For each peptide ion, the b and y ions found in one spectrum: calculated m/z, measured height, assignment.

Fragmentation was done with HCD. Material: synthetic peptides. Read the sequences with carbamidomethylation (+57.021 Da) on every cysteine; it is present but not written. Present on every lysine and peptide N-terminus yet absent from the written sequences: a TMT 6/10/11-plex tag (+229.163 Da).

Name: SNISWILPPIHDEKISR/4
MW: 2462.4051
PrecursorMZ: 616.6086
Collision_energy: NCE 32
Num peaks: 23
175.119 10 y1
262.151 2 y2
371.879 2 y7+++
431.245 10 b2
441.924 5 y9+++
474.275 21 y10+++
488.785 3 y6++
544.329 14 b3
557.314 14 y7++
613.856 5 y8++
631.361 34 b4
662.383 47 y9++
710.909 100 y10++
767.451 14 y11++
817.441 40 b5
861.536 7 y5
930.525 21 b6
976.562 3 y6
1043.609 3 b7
1113.621 7 y7
1226.705 2 y8
1323.758 7 y9
1420.811 2 y10

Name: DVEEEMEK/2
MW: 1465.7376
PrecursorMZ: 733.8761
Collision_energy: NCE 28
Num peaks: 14
345.197 100 b1
376.276 92 y1
444.266 52 b2
505.318 28 y2
573.308 58 b3
636.359 56 y3
702.351 53 b4
765.401 46 y4
831.393 43 b5
894.444 36 y5
962.434 22 b6
1023.487 34 y6
1091.476 35 b7
1122.555 32 y7

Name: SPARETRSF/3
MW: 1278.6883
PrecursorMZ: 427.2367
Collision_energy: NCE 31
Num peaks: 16
166.086 37 y1
253.118 24 y2
317.202 100 b1
321.200 33 b4++
385.722 25 b5++
398.209 5 y6++
409.219 17 y3
414.255 6 b2
433.728 4 y7++
436.245 24 b6++
482.254 39 y8++
485.292 69 b3
510.267 79 y4
514.296 6 b7++
557.812 4 b8++
639.310 89 y5